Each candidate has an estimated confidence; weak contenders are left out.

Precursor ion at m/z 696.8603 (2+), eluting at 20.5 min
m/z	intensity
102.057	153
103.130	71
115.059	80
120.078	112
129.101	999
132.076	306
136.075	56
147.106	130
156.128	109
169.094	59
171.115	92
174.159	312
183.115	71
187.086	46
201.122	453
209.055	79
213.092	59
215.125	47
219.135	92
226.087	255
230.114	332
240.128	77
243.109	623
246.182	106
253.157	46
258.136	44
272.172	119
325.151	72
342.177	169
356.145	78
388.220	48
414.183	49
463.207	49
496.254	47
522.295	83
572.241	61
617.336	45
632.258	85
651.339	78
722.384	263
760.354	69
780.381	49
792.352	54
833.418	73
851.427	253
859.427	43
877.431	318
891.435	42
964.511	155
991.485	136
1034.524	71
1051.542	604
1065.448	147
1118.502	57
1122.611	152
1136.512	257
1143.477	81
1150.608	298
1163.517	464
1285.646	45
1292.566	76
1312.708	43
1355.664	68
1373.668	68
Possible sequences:
- NQVSLEGYNQIK 99%
Modifications: none; Explained intensity: 39%; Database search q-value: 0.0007
Fragment ions: 102.057 = E immonium; 129.101 = y1-H2O; 136.075 = Y immonium; 243.109 = b2; 325.151 = b3-NH3; 342.177 = b3; 722.384 = y6; 833.418 = y7-H2O; 851.427 = y7; 964.511 = y8; 1034.524 = y9-NH3; 1051.542 = y9; 1150.608 = y10

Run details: Digestion: trypsin.